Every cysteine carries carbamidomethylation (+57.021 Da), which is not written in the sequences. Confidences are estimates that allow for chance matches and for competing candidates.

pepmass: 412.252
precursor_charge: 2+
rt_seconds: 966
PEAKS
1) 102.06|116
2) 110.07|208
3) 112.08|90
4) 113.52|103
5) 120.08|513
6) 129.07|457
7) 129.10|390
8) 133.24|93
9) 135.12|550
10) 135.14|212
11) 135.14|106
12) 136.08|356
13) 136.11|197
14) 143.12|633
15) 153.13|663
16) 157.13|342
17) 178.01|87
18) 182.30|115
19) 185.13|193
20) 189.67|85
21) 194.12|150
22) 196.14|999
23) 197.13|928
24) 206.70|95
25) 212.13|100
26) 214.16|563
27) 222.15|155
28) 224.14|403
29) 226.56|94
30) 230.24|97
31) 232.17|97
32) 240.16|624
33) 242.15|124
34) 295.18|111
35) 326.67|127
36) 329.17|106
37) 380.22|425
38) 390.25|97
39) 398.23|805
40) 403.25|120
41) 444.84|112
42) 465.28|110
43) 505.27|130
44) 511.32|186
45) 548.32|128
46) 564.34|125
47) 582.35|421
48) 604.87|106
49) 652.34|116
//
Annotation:
153.13  y1 +K[Label:13C(6)]
240.16  y2 +S
398.23  y4 +GT
511.32  y5 +L
582.35  y6 +A
242.15  b2 +QI
135.12  y1-H2O
136.11  y1-NH3
222.15  y2-H2O
380.22  y4-H2O
564.34  y6-H2O
224.14  b2-H2O
295.18  b3-H2O
465.28  b5-H2O
214.16  a2
403.25  precursor-H2O++
Sequences that fit:
#1 QIALGTSK[Label:13C(6)]: near certain
Elemental formula: C29[13C]6H64N10O12; Monoisotopic mass: 822.4906 Da; Explained intensity: 42%; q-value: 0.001; Precursor neutral mass: 822.489 Da

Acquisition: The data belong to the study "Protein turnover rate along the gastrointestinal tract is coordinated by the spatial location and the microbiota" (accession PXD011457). Origin (species): Mus musculus. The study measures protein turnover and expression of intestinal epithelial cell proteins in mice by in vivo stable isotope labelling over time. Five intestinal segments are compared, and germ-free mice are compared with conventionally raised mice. The sample: treatment: germ-free. Cleaved with trypsin. Fragmentation: HCD.